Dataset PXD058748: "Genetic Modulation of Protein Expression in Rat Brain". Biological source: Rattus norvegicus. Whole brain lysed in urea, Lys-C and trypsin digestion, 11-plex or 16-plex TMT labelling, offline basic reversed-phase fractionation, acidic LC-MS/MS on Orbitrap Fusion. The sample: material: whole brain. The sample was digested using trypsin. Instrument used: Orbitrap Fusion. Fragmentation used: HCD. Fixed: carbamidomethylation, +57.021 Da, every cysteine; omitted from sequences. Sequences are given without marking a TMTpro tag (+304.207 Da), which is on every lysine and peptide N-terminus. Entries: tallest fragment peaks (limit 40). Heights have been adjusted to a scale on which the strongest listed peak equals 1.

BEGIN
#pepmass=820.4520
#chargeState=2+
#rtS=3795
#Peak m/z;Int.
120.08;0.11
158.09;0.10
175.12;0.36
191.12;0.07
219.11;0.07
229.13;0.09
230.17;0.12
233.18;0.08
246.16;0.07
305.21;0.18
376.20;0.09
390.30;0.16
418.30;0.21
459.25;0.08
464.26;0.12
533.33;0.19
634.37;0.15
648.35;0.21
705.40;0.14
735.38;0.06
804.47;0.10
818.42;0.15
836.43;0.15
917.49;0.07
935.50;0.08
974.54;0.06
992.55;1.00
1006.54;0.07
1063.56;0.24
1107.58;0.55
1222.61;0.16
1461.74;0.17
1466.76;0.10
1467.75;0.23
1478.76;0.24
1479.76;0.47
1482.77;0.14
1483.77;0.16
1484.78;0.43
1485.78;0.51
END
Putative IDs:
1) LDDSTVAGIAFAR (near certain)
Chemical formula: C66[13C]7H119N17[15N]2O23 | Precursor error: -0.4 ppm | Matched intensity: 65% | Cleavages seen: 11 of 12 | Residues whose order the peaks leave open: A10-F11
Fragment ions: Imm-F (120.08); y1-NH3 (158.09); y1 (175.12); int AF-CO (191.12); int AF (219.11); y2-NH3 (229.13); y2 (246.16); whole tag (305.21); y3-NH3 (376.20); a1 (390.30); b1 (418.30); y4 (464.26); b2 (533.33); y6 (634.37); b3 (648.35); y7 (705.40); b4 (735.38); y8 (804.47); b5-H2O (818.42); b5 (836.43); b6-H2O (917.49); b6 (935.50); y10-H2O (974.54); y10 (992.55); b7 (1006.54); b8 (1063.56); y11 (1107.58); y12 (1222.61)